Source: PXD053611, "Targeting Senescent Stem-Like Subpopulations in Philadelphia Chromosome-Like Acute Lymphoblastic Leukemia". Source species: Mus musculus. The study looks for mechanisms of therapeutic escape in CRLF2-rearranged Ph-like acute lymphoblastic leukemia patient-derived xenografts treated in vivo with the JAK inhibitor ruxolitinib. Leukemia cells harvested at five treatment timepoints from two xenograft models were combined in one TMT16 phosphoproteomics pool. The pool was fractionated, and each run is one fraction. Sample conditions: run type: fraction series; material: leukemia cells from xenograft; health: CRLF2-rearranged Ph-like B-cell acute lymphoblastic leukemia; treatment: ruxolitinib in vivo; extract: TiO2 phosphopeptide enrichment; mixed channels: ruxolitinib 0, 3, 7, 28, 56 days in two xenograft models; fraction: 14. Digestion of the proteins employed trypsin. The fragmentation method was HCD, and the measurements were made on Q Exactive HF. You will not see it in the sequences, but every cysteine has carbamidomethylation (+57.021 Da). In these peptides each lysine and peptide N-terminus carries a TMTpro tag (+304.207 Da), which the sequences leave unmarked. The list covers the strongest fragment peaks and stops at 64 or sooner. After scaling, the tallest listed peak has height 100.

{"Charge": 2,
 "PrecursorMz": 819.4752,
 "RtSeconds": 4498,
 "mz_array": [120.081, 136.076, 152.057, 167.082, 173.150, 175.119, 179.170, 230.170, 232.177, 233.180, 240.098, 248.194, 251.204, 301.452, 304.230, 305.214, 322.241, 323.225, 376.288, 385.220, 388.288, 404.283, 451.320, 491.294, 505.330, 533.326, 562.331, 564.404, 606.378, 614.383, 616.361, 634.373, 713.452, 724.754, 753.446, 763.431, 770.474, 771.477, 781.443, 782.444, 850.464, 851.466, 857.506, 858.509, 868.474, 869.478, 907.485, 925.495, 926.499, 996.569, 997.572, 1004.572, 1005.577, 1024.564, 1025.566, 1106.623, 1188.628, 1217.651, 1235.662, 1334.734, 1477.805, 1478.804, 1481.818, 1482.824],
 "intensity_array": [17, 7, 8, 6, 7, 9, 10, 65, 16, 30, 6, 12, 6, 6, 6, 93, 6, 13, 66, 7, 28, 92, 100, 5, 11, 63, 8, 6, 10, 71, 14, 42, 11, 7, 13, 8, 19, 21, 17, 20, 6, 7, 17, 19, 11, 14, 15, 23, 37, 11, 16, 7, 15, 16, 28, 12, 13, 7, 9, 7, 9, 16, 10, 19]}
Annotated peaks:
ion	m/z
y1	451.320
y2	614.383
y3	713.452
y4	770.474
y5	857.506
y6	1004.572
b1	404.283
b2	533.326
b3	634.373
b4	781.443
b5	868.474
b6	925.495
b7	1024.564
y4-NH3	753.446
b3-H2O	616.361
b4-H2O	763.431
b5-H2O	850.464
b6-H2O	907.485
a1	376.288
a2	505.330
a3	606.378
a7	996.569
Imm-F	120.081
Imm-Y	136.076
cleaved tag	305.214
Possible identities:
  VETFSGVYK (confidence 0.99)
Modifications: only the fixed ones
Elemental formula: C64[13C]14H122N12[15N]4O21
Error: +2.3 ppm
Matched intensity: 58%
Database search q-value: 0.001
Protein: Small ribosomal subunit protein eS7 (Rps7, P62082)
Residues: 170-178
Organism: Mus musculus
Observed mass: 1636.936 Da
Order not shown by the fragments: none